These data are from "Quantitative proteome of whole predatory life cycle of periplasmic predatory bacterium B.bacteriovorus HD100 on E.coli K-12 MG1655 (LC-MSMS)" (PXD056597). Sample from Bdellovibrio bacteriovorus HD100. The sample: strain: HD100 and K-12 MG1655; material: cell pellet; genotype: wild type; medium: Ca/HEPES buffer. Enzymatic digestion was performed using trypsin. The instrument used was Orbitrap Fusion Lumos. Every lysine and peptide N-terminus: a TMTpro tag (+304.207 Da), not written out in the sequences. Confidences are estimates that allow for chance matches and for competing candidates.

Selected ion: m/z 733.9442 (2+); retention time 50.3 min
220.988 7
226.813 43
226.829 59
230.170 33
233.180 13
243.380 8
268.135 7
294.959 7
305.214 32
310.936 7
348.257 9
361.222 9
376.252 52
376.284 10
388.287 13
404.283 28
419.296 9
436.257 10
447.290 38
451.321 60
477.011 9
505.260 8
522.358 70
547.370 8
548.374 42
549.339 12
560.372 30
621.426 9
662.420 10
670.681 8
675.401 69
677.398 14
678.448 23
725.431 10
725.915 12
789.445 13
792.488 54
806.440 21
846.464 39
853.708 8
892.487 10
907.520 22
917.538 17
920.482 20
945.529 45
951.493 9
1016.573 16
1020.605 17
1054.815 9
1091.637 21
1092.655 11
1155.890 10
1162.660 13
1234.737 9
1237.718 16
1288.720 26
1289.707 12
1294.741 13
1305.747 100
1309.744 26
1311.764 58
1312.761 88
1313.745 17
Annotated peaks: 522.358 is y2, 675.401 is b4, 451.321 is y1, 792.488 is y5, 376.252 is b1, 945.529 is b7, 846.464 is b6, 447.290 is b2, 305.214 is tag ion, 560.372 is b3, 678.448 is y4, 907.520 is y6, 1091.637 is y8, 1020.605 is y7, 917.538 is a7, 1016.573 is b8, 789.445 is b5, 725.431 is parent-NH3++, 621.426 is y3, 348.257 is a1, 419.296 is a2
Interpretation: AALDNGVAK, probability 99%
Modifications: only the fixed ones
Elemental formula: C52[13C]14H113N13[15N]4O19
Calculated monoisotopic mass: 1465.8750 Da
Precursor mass error: -0.8 ppm
Explained intensity: 43%
Backbone bonds with an ion: 8 of 8
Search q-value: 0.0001
Species: Bdellovibrio bacteriovorus